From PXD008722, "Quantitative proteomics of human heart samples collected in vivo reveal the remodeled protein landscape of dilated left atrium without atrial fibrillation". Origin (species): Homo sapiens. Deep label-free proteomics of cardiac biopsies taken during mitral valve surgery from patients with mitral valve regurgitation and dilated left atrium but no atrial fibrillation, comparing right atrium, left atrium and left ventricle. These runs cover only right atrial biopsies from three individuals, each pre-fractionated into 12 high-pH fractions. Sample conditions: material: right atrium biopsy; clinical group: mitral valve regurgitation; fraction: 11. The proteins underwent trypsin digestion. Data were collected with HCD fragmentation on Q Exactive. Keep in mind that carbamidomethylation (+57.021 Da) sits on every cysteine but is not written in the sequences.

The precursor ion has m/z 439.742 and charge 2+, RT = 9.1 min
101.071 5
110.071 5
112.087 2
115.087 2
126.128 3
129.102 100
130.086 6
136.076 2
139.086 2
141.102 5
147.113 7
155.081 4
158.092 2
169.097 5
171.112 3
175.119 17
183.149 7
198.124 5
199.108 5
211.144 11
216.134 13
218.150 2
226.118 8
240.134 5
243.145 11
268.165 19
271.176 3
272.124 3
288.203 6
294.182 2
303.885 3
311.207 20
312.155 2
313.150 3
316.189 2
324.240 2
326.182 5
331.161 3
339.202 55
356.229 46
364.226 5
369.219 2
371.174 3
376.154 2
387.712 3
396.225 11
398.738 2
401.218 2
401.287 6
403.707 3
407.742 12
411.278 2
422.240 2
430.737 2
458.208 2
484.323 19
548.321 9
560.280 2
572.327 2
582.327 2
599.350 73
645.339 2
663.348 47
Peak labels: y1 +R (175.12); y2 +I (288.20); y3 +I (401.29); y4 +M[Oxidation] (548.32); y5 +D (663.35); y6++ +K (396.23); b2 +SK (216.13); b3 +D (331.16); y1-NH3 (158.09); y2-NH3 (271.18); y4-CH4SO (484.32); y5-CH4SO (599.35); y5-H2O (645.34); y6-CH4SO++ (364.23); y6-NH3++ (387.71); b2-H2O (198.12); b2-NH3 (199.11); b3-H2O (313.15); p-CH4SO++ (407.74); p-H2O++ (430.74); int(DM[Oxidation]I) (376.15); imm R-NH3 (112.09)
Possible peptides: {"SKDM[Oxidation]IIR": 0.99}
Elemental formula: C36H67N11O12S; Explained intensity: 40%; Bond coverage: 6 of 6; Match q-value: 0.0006; Source protein: Medium-chain acyl-CoA ligase ACSF2, mitochondrial (ACSF2, Q96CM8); Taxon: Homo sapiens; Precursor neutral mass: 877.469 Da; Order taken from the database: none